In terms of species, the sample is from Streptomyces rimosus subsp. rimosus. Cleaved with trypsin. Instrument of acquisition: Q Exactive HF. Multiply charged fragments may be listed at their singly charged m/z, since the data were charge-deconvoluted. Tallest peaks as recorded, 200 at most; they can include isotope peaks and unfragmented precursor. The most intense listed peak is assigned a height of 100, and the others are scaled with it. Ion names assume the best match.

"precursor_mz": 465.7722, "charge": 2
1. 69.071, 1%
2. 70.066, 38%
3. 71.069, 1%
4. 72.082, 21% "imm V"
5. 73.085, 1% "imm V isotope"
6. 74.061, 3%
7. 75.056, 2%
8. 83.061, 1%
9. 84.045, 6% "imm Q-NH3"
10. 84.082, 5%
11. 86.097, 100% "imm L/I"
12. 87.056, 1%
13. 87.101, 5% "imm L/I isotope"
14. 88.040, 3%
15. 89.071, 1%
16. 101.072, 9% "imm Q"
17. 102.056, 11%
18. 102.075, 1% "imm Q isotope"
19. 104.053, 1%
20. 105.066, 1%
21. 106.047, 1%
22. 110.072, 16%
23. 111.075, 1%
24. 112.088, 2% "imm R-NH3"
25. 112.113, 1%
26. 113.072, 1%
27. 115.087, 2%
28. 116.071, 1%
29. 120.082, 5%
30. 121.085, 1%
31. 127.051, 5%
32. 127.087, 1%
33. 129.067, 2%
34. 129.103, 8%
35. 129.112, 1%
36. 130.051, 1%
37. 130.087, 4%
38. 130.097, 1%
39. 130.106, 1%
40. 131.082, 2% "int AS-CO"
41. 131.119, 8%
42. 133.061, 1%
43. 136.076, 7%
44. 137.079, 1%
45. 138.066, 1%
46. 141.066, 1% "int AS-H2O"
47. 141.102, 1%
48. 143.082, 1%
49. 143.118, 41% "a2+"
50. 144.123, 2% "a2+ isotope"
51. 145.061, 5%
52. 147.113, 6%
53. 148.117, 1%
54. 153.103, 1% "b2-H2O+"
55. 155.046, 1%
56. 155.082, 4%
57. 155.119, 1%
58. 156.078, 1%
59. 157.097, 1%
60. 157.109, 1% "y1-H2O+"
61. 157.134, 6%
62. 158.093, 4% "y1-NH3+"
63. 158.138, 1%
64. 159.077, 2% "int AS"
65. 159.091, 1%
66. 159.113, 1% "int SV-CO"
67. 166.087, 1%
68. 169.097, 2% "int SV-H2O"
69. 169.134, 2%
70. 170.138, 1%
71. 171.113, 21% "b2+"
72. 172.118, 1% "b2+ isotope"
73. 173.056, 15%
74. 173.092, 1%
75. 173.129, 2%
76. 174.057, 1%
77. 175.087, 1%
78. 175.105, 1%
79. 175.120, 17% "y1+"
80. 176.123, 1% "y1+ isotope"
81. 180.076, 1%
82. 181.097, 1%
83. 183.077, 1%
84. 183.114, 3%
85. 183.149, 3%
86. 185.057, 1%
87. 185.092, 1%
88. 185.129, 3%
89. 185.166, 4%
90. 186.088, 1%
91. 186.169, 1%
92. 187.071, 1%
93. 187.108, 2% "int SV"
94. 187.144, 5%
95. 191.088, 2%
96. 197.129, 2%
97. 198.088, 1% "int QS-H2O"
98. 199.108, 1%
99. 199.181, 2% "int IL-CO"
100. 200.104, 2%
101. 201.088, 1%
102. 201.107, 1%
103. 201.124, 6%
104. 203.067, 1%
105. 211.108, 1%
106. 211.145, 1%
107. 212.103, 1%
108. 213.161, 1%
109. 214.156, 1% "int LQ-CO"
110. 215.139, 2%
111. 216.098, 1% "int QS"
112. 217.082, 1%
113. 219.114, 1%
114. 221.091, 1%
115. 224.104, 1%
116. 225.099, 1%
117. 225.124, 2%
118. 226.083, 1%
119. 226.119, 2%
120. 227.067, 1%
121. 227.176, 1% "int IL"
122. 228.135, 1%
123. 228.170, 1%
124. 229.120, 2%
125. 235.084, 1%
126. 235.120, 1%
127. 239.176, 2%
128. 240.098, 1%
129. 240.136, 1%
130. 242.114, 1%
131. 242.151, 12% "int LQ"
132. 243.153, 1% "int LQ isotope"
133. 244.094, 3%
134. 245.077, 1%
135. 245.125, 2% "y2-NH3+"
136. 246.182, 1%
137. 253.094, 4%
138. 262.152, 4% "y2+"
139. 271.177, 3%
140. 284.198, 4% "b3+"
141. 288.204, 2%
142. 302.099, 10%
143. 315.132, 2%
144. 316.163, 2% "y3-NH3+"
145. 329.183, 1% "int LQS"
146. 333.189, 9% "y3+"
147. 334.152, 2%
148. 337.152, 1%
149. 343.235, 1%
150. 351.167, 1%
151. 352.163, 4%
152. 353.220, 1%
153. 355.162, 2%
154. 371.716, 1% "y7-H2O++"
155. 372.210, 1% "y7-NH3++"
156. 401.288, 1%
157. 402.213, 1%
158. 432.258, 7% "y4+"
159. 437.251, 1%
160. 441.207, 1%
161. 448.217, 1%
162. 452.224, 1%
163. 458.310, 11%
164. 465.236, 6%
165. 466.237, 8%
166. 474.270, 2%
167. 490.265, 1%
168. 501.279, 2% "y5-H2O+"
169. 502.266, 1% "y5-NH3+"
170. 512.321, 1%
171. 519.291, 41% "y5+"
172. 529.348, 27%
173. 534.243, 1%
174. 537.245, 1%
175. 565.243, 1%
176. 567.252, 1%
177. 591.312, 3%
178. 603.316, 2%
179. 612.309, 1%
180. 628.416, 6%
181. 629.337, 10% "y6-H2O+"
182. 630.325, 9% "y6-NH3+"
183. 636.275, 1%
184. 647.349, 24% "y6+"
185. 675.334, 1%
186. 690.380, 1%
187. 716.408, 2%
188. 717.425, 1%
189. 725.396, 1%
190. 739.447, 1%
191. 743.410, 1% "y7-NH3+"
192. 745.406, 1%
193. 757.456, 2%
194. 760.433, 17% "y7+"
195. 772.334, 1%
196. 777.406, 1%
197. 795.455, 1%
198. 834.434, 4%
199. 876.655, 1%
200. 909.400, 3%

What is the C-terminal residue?
The residue is arginine (R).

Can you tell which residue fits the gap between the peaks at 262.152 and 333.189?
Subtraction gives 71.037, which matches the residue mass of alanine (A) (71.037).

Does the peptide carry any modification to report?
No modifications to list.

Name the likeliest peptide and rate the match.
GILQSVASR 99%

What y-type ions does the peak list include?
y1, y2, y3, y4, y5, y6 and y7.

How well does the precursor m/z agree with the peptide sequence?
Computed m/z 465.7720, giving +0.4 ppm error.

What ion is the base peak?
The m/z 86.097 peak is imm L/I, meaning the immonium ion of leucine or isoleucine.